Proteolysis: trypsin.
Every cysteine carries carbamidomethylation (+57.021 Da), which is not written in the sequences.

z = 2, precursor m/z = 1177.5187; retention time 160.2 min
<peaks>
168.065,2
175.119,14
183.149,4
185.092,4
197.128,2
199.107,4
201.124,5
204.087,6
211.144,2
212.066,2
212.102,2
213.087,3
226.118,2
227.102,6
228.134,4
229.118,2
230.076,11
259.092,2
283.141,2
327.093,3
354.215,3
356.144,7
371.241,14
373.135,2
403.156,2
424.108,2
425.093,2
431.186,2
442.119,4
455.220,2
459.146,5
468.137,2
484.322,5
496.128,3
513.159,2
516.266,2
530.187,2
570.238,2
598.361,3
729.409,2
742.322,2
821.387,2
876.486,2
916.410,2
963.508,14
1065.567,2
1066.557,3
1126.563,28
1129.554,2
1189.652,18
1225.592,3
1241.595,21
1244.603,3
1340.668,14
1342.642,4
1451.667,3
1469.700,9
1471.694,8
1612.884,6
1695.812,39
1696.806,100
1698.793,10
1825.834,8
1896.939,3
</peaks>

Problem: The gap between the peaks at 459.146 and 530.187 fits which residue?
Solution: Delta = 71.041; match: alanine (A) (residue mass 71.037).

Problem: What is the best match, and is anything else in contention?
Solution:
1. DNNDAEPEEVDYSFMNLPVR	0.99

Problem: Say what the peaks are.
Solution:
175.119 y1
183.149 LP-CO internal
197.128 PV internal
199.107 EP-CO internal
201.124 EV-CO internal
211.144 LP internal
212.066 b2-H2O
227.102 EP internal
228.134 NL internal
229.118 EV internal
230.076 b2
259.092 EE internal
327.093 b3-NH3
354.215 y3-NH3
356.144 EPE internal
371.241 y3
442.119 b4-NH3
459.146 b4
484.322 y4
513.159 b5-NH3
530.187 b5
570.238 PEEVD internal
598.361 y5
729.409 y6
876.486 y7
963.508 y8
1126.563 y9
1241.595 y10
1340.668 y11
1469.700 y12
1695.812 y14

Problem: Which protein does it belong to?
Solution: PDZ domain-containing protein (A0A3Q0KR42), residues 144 to 163 (shared; other genes: 2).